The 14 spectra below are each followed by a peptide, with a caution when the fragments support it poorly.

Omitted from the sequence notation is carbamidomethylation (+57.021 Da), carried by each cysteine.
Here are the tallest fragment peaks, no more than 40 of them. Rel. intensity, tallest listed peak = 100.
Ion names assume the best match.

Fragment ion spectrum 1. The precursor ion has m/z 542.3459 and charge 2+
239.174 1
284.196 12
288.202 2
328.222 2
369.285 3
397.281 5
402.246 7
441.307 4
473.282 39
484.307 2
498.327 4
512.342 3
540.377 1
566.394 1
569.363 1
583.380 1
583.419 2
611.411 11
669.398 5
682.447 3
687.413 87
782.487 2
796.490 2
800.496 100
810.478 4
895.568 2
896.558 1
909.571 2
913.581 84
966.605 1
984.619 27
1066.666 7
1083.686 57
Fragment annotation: 288.202 = y2 +LR, 402.246 = y3 +N, 473.282 = y4 +A, 687.413 = y5 +K[hydroxyisobutyryl], 800.496 = y6 +L, 913.581 = y7 +I, 984.619 = y8 +A, 284.196 = b3 +VAI, 397.281 = b4 +L, 611.411 = b5 +K[hydroxyisobutyryl], 682.447 = b6 +A, 796.490 = b7 +N, 909.571 = b8 +L, 896.558 = y7-NH3, 369.285 = a4, 583.419 = a5, 1083.686 = precursor, 328.222 = internal LK[hydroxyisobutyryl], 441.307 = internal ILK[hydroxyisobutyryl], 512.342 = internal AILK[hydroxyisobutyryl]
Shortlist:
  VAILK[hydroxyisobutyryl]ANLR [probable]
Calculated monoisotopic mass: 1082.6812 Da
Precursor error: -3.6 ppm
Observed mass: 1082.677 Da

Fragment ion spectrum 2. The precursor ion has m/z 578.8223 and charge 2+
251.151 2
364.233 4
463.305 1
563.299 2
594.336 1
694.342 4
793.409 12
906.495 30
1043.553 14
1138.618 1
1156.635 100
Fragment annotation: 563.299 = y4, 694.342 = y5 +M, 793.409 = y6 +V, 906.495 = y7 +I, 1043.553 = y8 +H, 251.151 = b2 +IH, 364.233 = b3 +I, 463.305 = b4 +V, 594.336 = b5 +M, 1156.635 = precursor
Shortlist:
  IHIVMK[hydroxyisobutyryl]SDK [probable]
Calculated monoisotopic mass: 1155.6322 Da
Precursor error: -1.8 ppm
Observed mass: 1155.630 Da

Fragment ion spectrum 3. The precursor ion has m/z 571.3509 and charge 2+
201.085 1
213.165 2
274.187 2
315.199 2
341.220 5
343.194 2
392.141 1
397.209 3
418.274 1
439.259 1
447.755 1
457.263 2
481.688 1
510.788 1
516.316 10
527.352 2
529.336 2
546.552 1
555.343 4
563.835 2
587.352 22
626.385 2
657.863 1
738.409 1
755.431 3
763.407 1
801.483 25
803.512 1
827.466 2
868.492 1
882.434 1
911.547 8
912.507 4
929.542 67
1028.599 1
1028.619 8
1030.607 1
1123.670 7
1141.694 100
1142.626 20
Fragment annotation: 274.187 = y2 +VR, 516.316 = y4 +EL, 587.352 = y5 +A, 801.483 = y6 +K[hydroxyisobutyryl], 929.542 = y7 +Q, 1028.619 = y8 +V, 341.220 = b3 +LVQ, 555.343 = b4 +K[hydroxyisobutyryl], 626.385 = b5 +A, 755.431 = b6 +E, 912.507 = y7-NH3, 738.409 = b6-NH3, 527.352 = a4, 1141.694 = precursor, 201.085 = internal AE
Shortlist:
  LVQK[hydroxyisobutyryl]AELVR [probable]
Calculated monoisotopic mass: 1140.6867 Da
Precursor error: +0.5 ppm
Observed mass: 1140.687 Da

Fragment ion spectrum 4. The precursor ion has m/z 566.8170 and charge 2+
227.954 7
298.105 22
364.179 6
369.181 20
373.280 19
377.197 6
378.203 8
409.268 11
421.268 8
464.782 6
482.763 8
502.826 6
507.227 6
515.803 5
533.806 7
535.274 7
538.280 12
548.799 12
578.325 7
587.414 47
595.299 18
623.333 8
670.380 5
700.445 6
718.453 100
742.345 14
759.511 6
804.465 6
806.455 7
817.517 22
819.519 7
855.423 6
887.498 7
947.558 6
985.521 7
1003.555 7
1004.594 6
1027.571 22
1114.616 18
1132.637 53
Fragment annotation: 373.280 = y3 +LLK, 587.414 = y4 +K[hydroxyisobutyryl], 718.453 = y5 +M, 817.517 = y6 +V, 409.268 = y6 2+, 464.782 = y7-H2O 2+, 298.105 = b3-H2O, 742.345 = b6-H2O, 855.423 = b7-H2O
Shortlist:
  EGEVMK[hydroxyisobutyryl]LLK [probable]
Calculated monoisotopic mass: 1131.6209 Da
Precursor error: -1.3 ppm
Observed mass: 1131.619 Da

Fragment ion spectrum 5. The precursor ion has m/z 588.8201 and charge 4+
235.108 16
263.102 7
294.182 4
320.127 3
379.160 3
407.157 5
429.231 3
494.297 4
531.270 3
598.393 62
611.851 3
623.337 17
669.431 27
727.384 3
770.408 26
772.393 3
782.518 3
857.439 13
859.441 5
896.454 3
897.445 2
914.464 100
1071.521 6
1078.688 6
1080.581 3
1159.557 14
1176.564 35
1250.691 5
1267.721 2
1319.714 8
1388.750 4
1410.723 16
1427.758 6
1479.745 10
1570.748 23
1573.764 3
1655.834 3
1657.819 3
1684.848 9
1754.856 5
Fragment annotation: 598.393 = y6, 669.431 = y7 +A, 782.518 = y8 +I, 1080.581 = b9, 1250.691 = b11 +GL, 1410.723 = b12 +C, 1570.748 = b13 +C, 1754.856 = b15 +IA
Shortlist:
  EFHGAK[Lactyl]KPIGLCCIAPVLAAK [outside chance]
  EFHGAKK[Lactyl]PIGLCCIAPVLAAK [outside chance]
The peaks do not settle the modification site.
Observed mass: 2351.251 Da

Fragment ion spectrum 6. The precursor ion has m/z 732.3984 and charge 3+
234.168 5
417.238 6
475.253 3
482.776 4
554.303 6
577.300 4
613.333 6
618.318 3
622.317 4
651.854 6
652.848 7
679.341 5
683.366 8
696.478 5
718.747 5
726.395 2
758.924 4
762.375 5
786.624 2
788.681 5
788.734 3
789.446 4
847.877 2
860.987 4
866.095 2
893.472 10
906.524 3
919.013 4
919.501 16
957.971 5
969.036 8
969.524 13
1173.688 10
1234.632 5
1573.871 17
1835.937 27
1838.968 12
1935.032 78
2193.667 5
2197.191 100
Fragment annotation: 417.238 = y3 +ELR, 554.303 = y4 +H, 906.524 = y8, 1173.688 = y11 +PLG, 651.854 = y12 2+ +E, 758.924 = y13 2+ +K[hydroxyisobutyryl], 1573.871 = y14 +G, 860.987 = y15 2+ +F, 1835.937 = y16 +D, 1935.032 = y17 +V, 475.253 = b4, 622.317 = b5 +F, 679.341 = b6 +G, 893.472 = b7 +K[hydroxyisobutyryl], 726.395 = precursor-H2O 3+
Shortlist:
  FLVDFGK[hydroxyisobutyryl]EPLGPALAHELR [probable]
Calculated monoisotopic mass: 2194.1786 Da
Precursor error: -2.4 ppm
Observed mass: 2194.173 Da
Specificity: one end was not made by the enzyme

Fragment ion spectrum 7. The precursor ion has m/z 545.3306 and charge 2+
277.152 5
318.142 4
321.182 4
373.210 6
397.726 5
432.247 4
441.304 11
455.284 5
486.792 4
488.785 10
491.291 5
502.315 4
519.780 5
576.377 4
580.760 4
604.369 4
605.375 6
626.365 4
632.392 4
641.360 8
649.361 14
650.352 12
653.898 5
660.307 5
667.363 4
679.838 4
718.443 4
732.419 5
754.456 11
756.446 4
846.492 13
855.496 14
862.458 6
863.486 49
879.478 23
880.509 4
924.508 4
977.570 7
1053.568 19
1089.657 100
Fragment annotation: 373.210 = y3 +EPK, 649.361 = y5 +YL, 863.486 = y6 +K[hydroxyisobutyryl], 432.247 = y6 2+, 488.785 = y7 2+ +L, 441.304 = b3 +LLK[hydroxyisobutyryl], 604.369 = b4 +Y, 846.492 = b6 +LE, 576.377 = a4, 1089.657 = precursor
Shortlist:
  LLK[hydroxyisobutyryl]YLEPK [probable]
Calculated monoisotopic mass: 1088.6481 Da
Precursor error: -1.4 ppm
Observed mass: 1088.647 Da

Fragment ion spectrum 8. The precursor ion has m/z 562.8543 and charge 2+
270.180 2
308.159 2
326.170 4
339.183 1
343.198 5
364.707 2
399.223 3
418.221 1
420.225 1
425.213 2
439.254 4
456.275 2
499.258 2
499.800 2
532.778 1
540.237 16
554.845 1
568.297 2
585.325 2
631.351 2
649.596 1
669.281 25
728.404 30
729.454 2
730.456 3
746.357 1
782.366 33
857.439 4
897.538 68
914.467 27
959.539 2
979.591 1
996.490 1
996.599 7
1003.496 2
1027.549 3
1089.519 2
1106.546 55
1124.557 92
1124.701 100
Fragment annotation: 729.454 = y6, 897.538 = y8 +PA, 996.599 = y9 +V, 979.591 = y9-NH3, 1124.701 = precursor
Shortlist:
  KVPAGPKTLK[hydroxyisobutyryl] [outside chance]
Observed mass: 1123.694 Da

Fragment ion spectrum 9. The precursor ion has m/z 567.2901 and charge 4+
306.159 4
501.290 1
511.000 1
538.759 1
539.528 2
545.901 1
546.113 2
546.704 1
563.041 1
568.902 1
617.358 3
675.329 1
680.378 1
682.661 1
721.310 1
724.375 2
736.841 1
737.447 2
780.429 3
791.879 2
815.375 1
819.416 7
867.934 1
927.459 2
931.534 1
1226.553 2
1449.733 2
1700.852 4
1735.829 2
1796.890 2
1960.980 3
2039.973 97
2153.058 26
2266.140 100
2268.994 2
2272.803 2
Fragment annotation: no assignments
Shortlist: not identified
Observed mass: 2265.131 Da

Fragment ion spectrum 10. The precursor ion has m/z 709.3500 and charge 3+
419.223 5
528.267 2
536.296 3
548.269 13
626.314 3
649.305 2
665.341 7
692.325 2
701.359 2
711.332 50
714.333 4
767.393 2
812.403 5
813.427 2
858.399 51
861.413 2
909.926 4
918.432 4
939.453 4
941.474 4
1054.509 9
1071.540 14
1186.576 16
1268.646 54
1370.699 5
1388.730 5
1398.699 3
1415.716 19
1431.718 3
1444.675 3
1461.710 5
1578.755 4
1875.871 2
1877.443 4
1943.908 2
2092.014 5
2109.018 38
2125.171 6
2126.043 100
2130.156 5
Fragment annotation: 419.223 = y5, 548.269 = y6 +E, 711.332 = y7 +Y, 858.399 = y8 +F, 1186.576 = y10 +NK[hydroxyisobutyryl], 1461.710 = y12 +FQ, 1875.871 = y15 +WVE, 536.296 = b4, 665.341 = b5 +E, 812.403 = b6 +F, 1054.509 = b8 +QN, 1268.646 = b9 +K[hydroxyisobutyryl], 1415.716 = b10 +F, 1578.755 = b11 +Y, 918.432 = b14 2+ +EGA, 649.305 = y11-NH3 2+, 1444.675 = y12-NH3, 626.314 = b9-NH3 2+, 1398.699 = b10-NH3, 909.926 = b14-NH3 2+, 2126.043 = precursor
Shortlist:
  LHWVEFQNK[hydroxyisobutyryl]FYEGAGSK [probable]
Calculated monoisotopic mass: 2125.0269 Da
Precursor error: +0.6 ppm
Observed mass: 2125.028 Da

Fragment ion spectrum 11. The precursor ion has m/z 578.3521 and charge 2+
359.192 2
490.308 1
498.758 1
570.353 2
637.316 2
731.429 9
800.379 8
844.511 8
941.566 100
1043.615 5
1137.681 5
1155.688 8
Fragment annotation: 731.429 = y5, 844.511 = y6 +L, 941.566 = y7 +P, 570.353 = internal LELK[hydroxyisobutyryl]
Shortlist:
  LTPLELK[hydroxyisobutyryl]QK [outside chance]
  LTPLELKQK[hydroxyisobutyryl] [outside chance]
The peaks do not settle the modification site.
Observed mass: 1154.690 Da

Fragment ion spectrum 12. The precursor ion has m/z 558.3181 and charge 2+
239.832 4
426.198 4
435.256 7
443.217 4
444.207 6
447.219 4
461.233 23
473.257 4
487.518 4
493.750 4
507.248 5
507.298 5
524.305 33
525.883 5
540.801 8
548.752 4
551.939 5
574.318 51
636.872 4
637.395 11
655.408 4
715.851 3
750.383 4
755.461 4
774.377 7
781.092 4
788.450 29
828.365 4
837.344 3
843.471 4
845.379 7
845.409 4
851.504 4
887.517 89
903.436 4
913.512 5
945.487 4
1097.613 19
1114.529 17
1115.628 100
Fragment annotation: 461.233 = y4, 574.318 = y5 +I, 788.450 = y6 +K[hydroxyisobutyryl], 887.517 = y7 +V, 444.207 = y4-NH3, 435.256 = y7-H2O 2+, 524.305 = b4-H2O, 637.395 = b5-H2O, 1115.628 = precursor
Shortlist:
  EVVK[hydroxyisobutyryl]IQEGK [probable]
Calculated monoisotopic mass: 1114.6234 Da
Precursor error: -1.6 ppm
Observed mass: 1114.622 Da

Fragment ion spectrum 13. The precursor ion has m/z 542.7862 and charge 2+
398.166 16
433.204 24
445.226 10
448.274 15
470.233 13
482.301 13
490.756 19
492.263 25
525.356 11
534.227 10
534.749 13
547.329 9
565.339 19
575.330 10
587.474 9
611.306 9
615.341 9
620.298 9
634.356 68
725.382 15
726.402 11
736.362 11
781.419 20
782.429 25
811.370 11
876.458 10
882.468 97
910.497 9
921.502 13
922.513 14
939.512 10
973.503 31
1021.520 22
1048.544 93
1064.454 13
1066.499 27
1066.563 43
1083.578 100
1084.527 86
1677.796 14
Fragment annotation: 448.274 = y3 +SK[hydroxyisobutyryl]K, 634.356 = y4 +W, 781.419 = y5 +F, 882.468 = y6 +T, 492.263 = y7 2+ +T, 433.204 = b4-H2O
Shortlist:
  TTTFWSK[hydroxyisobutyryl]K [uncertain]
  TTTFWSKK[hydroxyisobutyryl] [outside chance]
The peaks do not settle the modification site.
Observed mass: 1083.558 Da

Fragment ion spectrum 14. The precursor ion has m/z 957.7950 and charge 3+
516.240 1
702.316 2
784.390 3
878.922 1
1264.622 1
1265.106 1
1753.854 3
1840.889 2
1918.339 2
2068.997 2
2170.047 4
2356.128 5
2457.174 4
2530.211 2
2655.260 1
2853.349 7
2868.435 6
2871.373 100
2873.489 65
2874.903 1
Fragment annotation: 784.390 = y13 2+, 1753.854 = y14 +W, 1840.889 = y15 +S, 2068.997 = y17 +EV, 2170.047 = y18 +T, 2356.128 = y19 +W, 2457.174 = y20 +T, 516.240 = b6, 702.316 = b7 +W, 2871.373 = precursor
Shortlist:
  SGAQATWTEVSWPHEK[hydroxyisobutyryl]VDGALCLDK [outside chance]
Observed mass: 2870.363 Da

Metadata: Taxonomy: Mus musculus. Digestion protease: trypsin. Recorded on timsTOF Pro. The software merged each recognised isotope cluster into one peak at charge 1.